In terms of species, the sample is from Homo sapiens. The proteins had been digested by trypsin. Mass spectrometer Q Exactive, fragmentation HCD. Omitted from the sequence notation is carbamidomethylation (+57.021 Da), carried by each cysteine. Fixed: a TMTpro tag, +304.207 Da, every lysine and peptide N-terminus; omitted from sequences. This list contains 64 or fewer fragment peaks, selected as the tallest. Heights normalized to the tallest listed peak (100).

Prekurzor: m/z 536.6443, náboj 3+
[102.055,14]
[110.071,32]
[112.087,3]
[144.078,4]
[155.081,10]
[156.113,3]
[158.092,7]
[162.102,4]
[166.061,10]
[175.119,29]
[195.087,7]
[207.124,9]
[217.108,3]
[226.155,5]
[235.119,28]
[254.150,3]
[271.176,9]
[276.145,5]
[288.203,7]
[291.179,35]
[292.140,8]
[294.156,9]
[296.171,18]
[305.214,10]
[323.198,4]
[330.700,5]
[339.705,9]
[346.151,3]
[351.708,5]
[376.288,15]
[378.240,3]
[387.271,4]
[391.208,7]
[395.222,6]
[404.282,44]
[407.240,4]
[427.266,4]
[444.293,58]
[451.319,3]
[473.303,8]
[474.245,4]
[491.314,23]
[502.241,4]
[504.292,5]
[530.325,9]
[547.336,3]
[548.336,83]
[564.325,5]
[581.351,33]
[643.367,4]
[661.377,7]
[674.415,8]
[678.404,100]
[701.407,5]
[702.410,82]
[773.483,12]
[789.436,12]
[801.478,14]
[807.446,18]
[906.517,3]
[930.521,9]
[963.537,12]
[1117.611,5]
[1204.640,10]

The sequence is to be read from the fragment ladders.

The uncharged mass of the precursor at m/z 536.6443 (3+) is 1606.911 Da.

Reading from the C-terminal end, the y series starts at water plus a proton (19.018):
y1 175.119: +156.101 = R
y2 288.203: +113.084 = L/I
y3 387.271: +99.068 = V
y4 444.293: +57.022 = G
y5 581.351: +137.058 = H
y6 678.404: +97.053 = P
y7 807.446: +129.042 = E
y8 906.517: +99.071 = V
y9 963.537: +57.020 = G
y11 1117.611: +154.074 = possibly G + P
y12 1204.640: +87.029 = S
MH+ exceeds the last y ion by 403.28, corresponding to V with the terminal +304.21

Starting from a proton (1.007), the b series reads from the N-terminus:
b1 404.282: +403.275 = V with the terminal +304.21
b2 491.314: +87.032 = S
b3 548.336: +57.022 = G
b5 702.410: +154.074 = possibly G + P
b6 801.478: +99.068 = V
b7 930.521: +129.043 = E

From b 548.336, y 963.537 and the neutral mass: 97.05 = P

For the matched peptide, VSGPGVEPHGVLR, the calculated mass is 1606.912 Da. These steps cannot tell L from I.

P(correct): 99%
Annotated peaks:
* 678.404 = y6
* 548.336 = b3
* 702.410 = b5
* 444.293 = y4
* 404.282 = b1
* 291.179 = y5 2+
* 581.351 = y5
* 110.071 = H immonium
* 175.119 = y1
* 235.119 = internal-PH
* 491.314 = b2
* 807.446 = y7
* 376.288 = a1
* 801.478 = b6
* 102.055 = E immonium
* 963.537 = y9
* 789.436 = y7-H2O
* 773.483 = a6
* 155.081 = internal-GP
* 305.214 = whole tag
* 1204.640 = y12
* 930.521 = b7
* 207.124 = internal-PH-CO
* 294.156 = internal-HGV
* 530.325 = b3-H2O
* 339.705 = y6 2+
* 271.176 = y2-NH3
* 674.415 = a5
* 292.140 = internal-PHG
* 473.303 = b2-H2O
* 195.087 = internal-HG
* 288.203 = y2
* 661.377 = y6-NH3
* 391.208 = internal-PHGV
* 158.092 = y1-NH3
* 395.222 = y7-H2O 2+
* 564.325 = y5-NH3
* 504.292 = internal-PHGVL
* 1117.611 = y11
* 387.271 = y3
* 407.240 = internal-HGVL
* 427.266 = y4-NH3
* 112.087 = R-NH3 immonium
* 906.517 = y8
* 254.150 = internal-PGV